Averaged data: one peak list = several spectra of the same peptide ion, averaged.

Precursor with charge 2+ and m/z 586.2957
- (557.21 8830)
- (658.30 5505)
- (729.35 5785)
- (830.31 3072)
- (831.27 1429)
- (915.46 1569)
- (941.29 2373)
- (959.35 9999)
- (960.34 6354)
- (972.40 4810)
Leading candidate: VIEDEIGPDGK
Probability correct: 0.60
Other contenders: none of these (prob. 0.40)
Annotation: 959.35 = y9+; 960.34 = y9+ isotope; 830.31 = y8+; 941.29 = y9-H2O+; 831.27 = y8+ isotope

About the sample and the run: organism=Zea mays. Fragmentation was done with HCD. Fragment m/z values are accurate only to about 0.5.